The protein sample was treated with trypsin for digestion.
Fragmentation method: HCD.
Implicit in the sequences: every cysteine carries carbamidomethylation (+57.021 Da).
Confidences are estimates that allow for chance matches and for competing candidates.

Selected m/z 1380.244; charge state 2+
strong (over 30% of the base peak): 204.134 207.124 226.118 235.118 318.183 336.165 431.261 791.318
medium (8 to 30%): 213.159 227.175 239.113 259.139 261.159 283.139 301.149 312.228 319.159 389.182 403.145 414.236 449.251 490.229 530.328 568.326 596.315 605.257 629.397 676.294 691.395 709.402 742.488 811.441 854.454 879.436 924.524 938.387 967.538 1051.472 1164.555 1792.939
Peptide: SK[Carbamyl]PHTLFLPQYTDADFILVVLNGK
Confidence: 0.35
Measured neutral mass: 2758.473 Da
Ions assigned: 204.13: y2+; 259.14: b2+; 301.15: y3-NH3+; 312.23: int(LVV); 318.18: y3+; 336.17: int(PHT); 389.18: int(PQY); 403.15: int(TDAD); 414.24: y4-NH3+; 431.26: y4+; 449.25: int(PHTL); 490.23: int(PQYT); 530.33: y5+; 596.32: int(PHTLF); 605.26: int(PQYTD); 629.40: y6+; 676.29: int(PQYTDA); 709.40: int(PHTLFL); 742.49: y7+; 854.45: b7+; 879.44: b15++; 967.54: b8+; 1792.94: y16+